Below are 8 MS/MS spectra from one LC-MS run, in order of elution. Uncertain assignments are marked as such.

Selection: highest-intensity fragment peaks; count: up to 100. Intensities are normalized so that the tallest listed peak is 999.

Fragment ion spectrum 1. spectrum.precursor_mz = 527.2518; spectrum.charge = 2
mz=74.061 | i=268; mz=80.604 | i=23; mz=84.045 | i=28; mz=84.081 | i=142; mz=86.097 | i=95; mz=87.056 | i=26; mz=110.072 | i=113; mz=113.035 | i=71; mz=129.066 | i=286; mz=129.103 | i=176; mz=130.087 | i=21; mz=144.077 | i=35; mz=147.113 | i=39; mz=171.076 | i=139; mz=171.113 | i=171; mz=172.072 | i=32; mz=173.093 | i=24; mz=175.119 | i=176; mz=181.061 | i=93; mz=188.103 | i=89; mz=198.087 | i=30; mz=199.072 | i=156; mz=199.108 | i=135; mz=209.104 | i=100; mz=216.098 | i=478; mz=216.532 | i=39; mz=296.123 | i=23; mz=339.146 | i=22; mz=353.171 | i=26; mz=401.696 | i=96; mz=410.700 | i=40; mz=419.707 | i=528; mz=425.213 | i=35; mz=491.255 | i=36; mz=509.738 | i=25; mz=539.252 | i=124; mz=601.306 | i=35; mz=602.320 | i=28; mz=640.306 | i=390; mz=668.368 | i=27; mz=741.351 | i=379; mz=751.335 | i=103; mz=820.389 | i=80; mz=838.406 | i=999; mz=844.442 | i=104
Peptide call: no peptide assigned

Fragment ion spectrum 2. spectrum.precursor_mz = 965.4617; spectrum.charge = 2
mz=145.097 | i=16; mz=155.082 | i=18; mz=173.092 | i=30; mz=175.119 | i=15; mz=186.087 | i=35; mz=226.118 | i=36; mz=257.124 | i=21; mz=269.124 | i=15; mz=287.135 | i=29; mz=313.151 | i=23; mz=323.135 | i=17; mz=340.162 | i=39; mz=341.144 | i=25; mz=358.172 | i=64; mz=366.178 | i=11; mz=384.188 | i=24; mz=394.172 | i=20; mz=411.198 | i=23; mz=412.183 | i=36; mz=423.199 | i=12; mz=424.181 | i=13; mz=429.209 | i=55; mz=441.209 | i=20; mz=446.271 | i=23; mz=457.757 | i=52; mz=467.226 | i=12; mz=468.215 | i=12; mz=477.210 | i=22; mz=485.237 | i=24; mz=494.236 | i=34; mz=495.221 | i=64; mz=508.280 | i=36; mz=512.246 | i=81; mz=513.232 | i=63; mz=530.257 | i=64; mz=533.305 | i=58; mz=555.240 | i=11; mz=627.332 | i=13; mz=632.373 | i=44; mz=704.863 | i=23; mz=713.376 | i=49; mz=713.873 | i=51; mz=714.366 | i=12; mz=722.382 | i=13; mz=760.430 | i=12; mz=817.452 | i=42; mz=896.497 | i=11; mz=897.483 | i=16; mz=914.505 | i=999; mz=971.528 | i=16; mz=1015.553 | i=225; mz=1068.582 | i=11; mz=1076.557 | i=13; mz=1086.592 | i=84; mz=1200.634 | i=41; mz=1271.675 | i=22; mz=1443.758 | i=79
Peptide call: no reliable match

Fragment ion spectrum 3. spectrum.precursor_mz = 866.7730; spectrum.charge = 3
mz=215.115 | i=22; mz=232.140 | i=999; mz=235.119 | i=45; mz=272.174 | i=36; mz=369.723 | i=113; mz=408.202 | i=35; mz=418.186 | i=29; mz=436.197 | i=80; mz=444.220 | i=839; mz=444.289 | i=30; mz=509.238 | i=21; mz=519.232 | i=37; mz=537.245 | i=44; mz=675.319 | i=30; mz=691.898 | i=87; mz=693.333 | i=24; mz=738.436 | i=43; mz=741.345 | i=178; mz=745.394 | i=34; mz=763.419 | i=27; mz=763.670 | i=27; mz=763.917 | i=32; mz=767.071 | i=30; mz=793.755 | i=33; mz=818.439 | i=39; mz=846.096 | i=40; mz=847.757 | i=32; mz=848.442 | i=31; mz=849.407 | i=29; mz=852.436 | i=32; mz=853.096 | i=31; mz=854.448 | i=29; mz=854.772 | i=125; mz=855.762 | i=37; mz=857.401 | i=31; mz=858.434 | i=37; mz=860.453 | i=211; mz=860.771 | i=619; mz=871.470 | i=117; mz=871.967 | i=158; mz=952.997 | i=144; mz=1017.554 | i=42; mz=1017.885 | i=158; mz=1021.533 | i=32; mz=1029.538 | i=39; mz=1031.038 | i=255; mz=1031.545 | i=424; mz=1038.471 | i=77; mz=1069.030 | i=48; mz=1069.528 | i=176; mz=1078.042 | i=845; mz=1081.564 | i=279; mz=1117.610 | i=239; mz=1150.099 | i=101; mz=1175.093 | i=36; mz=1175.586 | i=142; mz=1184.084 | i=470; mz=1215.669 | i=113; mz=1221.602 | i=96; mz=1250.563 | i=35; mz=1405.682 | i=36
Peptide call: GSGPHTGVYPQNLLWHDRNPVPR picked at isotope +1 (90%)
Matched intensity: 34%
Assignments: 272.174 = y(2); 369.723 = y(6)^2; 408.202 = a(5); 418.186 = b(5)-18; 436.197 = b(5); 519.232 = b(6)-18; 537.245 = b(6); 675.319 = b(8)-18; 693.333 = b(8); 738.436 = y(6); 860.453 = precursor-18^3; 860.771 = precursor-17^3; 871.470 = y(14)^2; 871.967 = y(14)^2 iso1; 952.997 = y(15)^2; 1031.038 = y(17)^2; 1031.545 = y(17)^2 iso1; 1081.564 = y(18)^2; 1150.099 = y(19)^2

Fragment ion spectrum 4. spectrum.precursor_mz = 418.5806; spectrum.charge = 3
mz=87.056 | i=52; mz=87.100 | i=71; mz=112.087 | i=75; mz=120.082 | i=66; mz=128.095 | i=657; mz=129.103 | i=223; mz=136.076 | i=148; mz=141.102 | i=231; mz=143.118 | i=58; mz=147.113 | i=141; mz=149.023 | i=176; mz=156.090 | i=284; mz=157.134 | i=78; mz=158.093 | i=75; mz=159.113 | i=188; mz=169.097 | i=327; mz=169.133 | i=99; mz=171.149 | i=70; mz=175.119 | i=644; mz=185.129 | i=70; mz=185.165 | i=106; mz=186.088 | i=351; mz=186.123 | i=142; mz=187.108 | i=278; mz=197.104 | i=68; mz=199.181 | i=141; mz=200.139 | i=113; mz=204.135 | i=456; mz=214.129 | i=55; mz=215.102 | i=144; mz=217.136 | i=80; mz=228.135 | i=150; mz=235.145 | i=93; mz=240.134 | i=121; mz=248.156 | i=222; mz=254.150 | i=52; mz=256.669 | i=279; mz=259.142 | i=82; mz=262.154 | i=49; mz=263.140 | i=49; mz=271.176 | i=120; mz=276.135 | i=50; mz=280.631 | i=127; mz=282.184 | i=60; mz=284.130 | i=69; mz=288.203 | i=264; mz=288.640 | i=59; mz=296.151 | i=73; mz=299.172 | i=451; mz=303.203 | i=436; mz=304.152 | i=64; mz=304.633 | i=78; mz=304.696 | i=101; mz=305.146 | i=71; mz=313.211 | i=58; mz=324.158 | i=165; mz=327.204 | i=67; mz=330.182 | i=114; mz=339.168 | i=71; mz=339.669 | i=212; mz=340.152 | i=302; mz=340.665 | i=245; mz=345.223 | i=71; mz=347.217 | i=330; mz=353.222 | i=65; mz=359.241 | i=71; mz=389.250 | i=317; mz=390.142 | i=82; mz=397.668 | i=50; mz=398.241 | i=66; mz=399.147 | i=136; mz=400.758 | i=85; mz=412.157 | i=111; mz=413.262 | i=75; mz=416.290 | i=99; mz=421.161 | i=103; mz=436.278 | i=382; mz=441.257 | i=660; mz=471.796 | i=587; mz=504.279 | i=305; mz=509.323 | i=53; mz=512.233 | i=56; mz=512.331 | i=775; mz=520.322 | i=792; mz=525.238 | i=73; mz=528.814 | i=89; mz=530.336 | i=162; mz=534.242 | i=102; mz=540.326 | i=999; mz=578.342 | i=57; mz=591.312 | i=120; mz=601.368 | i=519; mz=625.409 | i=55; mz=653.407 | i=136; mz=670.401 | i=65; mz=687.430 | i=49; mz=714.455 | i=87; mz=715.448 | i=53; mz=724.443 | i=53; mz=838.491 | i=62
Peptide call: VDPAALTAALRR (90%)
Matched intensity: 20%
Assignments: 112.087 = imm. R-17; 158.093 = y(1)-17; 175.119 = y(1); 187.108 = a(2); 215.102 = b(2); 313.211 = y(2)-18; 347.217 = y(10)^3; 400.758 = y(7)^2; 436.278 = y(8)^2; 471.796 = y(9)^2; 520.322 = y(10)^2; 670.401 = y(6)-17; 687.430 = y(6)
Further peaks fit a co-eluting peptide: GRLNVLANIVGK (3+, m/z 418.59): 147.113 = y(1); 204.135 = y(2); 214.129 = b(2); 303.203 = y(3); 416.290 = y(4); 441.257 = b(4); 540.326 = b(5); 601.368 = y(6); 653.407 = b(6); 714.455 = y(7); 724.443 = b(7); 838.491 = b(8)

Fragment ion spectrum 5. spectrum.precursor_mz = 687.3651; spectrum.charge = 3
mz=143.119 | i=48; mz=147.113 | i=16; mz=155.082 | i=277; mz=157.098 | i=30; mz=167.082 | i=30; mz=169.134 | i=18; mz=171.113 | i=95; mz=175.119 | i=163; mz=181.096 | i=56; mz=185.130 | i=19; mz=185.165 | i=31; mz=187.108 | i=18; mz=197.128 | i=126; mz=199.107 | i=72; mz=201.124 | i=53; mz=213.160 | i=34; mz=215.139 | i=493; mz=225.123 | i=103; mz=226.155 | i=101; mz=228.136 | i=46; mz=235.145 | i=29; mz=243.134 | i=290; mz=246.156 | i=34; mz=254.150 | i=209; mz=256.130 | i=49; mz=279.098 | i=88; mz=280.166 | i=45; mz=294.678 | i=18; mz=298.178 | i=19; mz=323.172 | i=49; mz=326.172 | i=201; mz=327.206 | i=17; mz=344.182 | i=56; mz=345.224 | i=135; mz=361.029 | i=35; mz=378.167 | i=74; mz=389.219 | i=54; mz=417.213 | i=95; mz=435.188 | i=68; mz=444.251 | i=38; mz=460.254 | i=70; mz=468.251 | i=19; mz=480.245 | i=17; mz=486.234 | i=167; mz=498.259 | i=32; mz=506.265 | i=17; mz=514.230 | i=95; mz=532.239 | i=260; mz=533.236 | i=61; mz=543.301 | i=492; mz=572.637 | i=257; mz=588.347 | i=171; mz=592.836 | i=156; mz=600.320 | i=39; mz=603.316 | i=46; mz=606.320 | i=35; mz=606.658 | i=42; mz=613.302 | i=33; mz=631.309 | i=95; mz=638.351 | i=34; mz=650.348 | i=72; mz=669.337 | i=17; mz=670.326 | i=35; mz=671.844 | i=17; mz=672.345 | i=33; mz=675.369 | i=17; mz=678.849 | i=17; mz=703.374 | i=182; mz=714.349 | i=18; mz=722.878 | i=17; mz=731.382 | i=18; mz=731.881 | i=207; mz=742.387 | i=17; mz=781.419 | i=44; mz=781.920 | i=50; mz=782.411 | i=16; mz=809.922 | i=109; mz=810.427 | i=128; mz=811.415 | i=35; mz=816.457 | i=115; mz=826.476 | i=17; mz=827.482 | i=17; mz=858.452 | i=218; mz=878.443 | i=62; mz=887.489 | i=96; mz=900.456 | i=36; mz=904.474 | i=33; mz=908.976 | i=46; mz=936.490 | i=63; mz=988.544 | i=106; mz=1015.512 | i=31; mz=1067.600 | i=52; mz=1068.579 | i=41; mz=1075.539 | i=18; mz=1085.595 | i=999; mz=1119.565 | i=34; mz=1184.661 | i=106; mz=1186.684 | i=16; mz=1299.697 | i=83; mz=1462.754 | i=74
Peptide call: no reliable match
Seems to contain ions of: ELTPGVYDVPTAIDKDVAR (3+, m/z 687.03): 175.119 = y(1); 243.134 = b(2); 246.156 = y(2); 344.182 = b(3); 345.224 = y(3); 460.254 = y(4); 498.259 = b(5); 588.347 = y(5); 703.374 = y(6); 816.457 = y(7); 887.489 = y(8); 988.544 = y(9); 1085.595 = y(10); 1184.661 = y(11); 1299.697 = y(12); 1462.754 = y(13)

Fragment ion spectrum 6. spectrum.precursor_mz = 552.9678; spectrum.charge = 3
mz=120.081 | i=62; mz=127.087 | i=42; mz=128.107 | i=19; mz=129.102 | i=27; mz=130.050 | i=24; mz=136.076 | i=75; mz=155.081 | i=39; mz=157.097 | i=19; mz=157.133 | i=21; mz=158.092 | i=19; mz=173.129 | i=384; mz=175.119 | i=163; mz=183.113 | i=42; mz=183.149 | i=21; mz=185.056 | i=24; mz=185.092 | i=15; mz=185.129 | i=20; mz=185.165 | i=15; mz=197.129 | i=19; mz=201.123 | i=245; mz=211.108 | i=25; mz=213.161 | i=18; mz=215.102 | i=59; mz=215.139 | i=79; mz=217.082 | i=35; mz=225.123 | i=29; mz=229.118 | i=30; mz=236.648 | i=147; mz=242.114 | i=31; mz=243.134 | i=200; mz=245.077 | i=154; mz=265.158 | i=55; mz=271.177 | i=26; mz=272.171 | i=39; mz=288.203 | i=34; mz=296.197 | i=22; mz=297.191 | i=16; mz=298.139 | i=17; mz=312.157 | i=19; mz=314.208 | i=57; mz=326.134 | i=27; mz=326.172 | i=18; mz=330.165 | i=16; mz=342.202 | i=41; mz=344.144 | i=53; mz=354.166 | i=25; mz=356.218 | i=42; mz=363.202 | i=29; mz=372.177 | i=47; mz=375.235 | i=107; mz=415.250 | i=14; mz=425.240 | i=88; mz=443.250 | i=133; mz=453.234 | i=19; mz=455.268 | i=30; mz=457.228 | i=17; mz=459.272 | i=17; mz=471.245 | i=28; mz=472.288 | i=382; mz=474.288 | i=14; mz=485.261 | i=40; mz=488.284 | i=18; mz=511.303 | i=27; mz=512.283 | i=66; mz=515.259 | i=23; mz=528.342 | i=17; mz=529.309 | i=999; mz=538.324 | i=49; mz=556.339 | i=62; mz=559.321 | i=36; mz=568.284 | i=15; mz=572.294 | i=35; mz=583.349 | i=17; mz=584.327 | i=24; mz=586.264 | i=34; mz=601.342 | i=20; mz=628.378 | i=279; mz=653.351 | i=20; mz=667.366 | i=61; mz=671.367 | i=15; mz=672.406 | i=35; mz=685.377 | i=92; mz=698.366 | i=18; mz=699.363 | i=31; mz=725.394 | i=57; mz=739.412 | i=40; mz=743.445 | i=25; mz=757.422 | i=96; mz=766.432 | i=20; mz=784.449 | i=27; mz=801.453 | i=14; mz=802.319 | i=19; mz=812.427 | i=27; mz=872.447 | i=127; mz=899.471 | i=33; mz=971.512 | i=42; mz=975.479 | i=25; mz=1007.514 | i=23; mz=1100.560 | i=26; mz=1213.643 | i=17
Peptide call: TVIELEVDEVGPSLR picked at isotope +1 (90%)
Matched intensity: 83%
Assignments: 127.087 = int GP-28; 129.102 = int VG-28; 155.081 = int GP; 157.097 = int VG; 158.092 = y(1)-17; 173.129 = a(2); 175.119 = y(1); 183.113 = b(2)-18; 185.092 = int PS; 185.165 = int VI-28; 201.123 = b(2); 211.108 = int EV-18; 213.161 = int VI; 215.102 = int VD; 215.139 = int IE-28; 217.082 = int DE-28; 225.123 = int IE-18; 229.118 = int EV; 236.648 = y(4)^2; 242.114 = int GPS; 243.134 = int IE; 245.077 = int DE; 265.158 = y(5)^2; 271.177 = y(2)-17; 288.203 = y(2); 296.197 = b(3)-18; 314.208 = b(3); 326.134 = int EVD-18; 342.202 = int VIE; 344.144 = int EVD; 354.166 = int ELE-18; 356.218 = int IEL; 372.177 = int ELE; 375.235 = y(3); 425.240 = b(4)-18; 443.250 = b(4); 457.228 = int LEVD; 471.245 = int ELEV; 472.288 = y(4); 485.261 = int IELE; 511.303 = y(5)-18; 512.283 = y(5)-17; 528.342 = a(5); 529.309 = y(5); 538.324 = b(5)-18; 556.339 = b(5); 628.378 = y(6); 667.366 = b(6)-18; 685.377 = b(6); 739.412 = y(7)-18; 757.422 = y(7); 766.432 = b(7)-18; 784.449 = b(7); 872.447 = y(8); 899.471 = b(8); 971.512 = y(9); 1100.560 = y(10); 1213.643 = y(11)

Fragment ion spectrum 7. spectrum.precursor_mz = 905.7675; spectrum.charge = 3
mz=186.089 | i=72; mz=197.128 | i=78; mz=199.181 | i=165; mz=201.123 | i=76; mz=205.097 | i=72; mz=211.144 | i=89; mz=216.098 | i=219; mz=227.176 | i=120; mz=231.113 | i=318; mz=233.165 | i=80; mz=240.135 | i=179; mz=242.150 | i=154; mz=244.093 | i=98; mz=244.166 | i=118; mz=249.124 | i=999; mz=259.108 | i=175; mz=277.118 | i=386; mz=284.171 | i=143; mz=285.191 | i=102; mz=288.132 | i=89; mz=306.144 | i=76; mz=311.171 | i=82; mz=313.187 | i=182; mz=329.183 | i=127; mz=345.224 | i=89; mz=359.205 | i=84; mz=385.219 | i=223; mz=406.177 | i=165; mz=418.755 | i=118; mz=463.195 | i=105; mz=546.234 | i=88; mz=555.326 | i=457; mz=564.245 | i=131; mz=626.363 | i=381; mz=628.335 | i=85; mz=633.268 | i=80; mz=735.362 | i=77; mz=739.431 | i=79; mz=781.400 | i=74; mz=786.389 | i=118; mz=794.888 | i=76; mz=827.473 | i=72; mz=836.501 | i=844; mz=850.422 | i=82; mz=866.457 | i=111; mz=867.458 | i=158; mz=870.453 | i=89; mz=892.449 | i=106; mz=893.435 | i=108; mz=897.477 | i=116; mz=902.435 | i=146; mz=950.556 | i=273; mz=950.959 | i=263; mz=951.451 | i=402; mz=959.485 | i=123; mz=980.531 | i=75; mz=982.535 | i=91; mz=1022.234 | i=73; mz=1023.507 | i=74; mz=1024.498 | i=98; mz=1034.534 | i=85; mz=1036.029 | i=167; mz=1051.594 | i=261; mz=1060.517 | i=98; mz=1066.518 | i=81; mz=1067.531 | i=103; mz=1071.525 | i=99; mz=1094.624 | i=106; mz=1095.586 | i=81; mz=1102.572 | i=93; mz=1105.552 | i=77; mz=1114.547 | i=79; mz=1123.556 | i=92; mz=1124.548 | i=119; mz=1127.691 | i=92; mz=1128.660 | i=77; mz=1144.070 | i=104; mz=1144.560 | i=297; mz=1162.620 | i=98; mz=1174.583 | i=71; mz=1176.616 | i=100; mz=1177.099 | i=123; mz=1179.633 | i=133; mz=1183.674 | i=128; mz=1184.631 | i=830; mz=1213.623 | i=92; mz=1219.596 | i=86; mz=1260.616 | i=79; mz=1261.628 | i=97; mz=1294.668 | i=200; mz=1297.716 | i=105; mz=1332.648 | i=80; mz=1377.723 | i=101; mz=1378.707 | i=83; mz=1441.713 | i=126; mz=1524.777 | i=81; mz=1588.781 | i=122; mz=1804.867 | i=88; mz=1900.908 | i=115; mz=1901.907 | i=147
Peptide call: no peptide assigned

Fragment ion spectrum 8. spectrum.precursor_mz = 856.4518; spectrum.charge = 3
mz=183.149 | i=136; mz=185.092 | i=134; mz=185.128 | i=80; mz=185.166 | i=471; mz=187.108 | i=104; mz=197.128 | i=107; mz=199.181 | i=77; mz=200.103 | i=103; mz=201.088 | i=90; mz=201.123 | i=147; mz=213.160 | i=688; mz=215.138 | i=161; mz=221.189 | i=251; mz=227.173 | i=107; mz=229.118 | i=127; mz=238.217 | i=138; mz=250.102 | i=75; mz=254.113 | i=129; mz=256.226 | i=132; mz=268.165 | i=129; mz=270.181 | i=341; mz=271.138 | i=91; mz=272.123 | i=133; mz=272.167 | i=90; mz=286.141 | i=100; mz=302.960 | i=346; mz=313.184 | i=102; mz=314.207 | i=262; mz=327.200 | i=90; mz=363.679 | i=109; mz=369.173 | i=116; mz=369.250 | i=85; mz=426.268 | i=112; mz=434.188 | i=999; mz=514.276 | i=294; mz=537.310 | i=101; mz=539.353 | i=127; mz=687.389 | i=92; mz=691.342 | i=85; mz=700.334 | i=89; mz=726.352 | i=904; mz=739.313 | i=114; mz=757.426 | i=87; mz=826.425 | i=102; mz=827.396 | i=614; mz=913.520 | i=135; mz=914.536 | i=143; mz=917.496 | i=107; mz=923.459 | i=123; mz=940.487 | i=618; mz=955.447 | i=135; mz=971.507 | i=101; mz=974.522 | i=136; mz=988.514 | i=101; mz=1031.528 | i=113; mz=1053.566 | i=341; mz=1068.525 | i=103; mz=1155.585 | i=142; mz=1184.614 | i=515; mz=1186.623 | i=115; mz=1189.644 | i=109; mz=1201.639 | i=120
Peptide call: no reliable match

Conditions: The analysed material came from Frankia alni ACN14a. Sample details: strain: ACN14a. Protease: trypsin. MS used: Q Exactive.